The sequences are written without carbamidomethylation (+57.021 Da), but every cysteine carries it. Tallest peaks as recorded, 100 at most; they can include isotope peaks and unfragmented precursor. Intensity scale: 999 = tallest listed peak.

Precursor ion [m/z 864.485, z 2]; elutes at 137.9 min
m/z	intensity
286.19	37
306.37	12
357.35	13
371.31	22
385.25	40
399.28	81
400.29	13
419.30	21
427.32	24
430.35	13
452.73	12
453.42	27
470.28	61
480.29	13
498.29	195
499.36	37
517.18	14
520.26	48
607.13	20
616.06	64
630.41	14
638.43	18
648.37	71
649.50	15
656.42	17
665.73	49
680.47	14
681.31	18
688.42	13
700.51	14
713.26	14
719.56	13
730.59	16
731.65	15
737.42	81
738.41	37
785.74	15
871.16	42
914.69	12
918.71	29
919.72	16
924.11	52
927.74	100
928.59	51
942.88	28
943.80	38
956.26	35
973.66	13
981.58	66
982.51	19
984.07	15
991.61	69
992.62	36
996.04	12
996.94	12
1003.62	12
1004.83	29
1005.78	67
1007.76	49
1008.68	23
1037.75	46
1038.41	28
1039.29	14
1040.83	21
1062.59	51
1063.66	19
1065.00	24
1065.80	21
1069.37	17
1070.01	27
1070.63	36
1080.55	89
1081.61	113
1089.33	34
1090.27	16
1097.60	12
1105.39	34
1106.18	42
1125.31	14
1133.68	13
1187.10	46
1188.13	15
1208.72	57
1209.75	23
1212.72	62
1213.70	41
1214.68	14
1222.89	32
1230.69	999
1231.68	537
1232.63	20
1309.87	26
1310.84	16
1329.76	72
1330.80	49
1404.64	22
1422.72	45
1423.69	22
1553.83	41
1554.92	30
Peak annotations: 419.30 is y3; 520.26 is y4; 991.61 is y8; 1230.69 is y11; 616.06 is y11++; 1329.76 is y12; 286.19 is b3; 399.28 is b4; 498.29 is b5; 737.42 is b8; 981.58 is b10; 1080.55 is b11; 1208.72 is b12; 1309.87 is b13; 1422.72 is b14; 1553.83 is b15; 1212.72 is y11-H2O; 371.31 is a4; 470.28 is a5; 400.29 is b4 isotope; 499.36 is b5 isotope; 738.41 is b8 isotope; 982.51 is b10 isotope; 992.62 is y8 isotope; 1209.75 is b12 isotope; 1231.68 is y11 isotope; 1310.84 is b13 isotope; 1330.80 is y12 isotope; 1423.69 is b14 isotope; 1554.92 is b15 isotope
Peptide candidates:
#1 ADVIVPAAMLVQTIMR (99%)
Chemical formula: C76H134N20O21S2
Calculated mass: 1726.9474 Da
Backbone bonds with an ion: 10 of 15
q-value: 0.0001
Measured neutral mass: 1726.955 Da
Order not fixed by the main ion series: A1-V3, P6-A8, M9-L10

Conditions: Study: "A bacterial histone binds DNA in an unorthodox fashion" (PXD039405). The peptides result from digestion with trypsin. Fragmented by CID. Expect fragment mass errors of up to 0.5 m/z.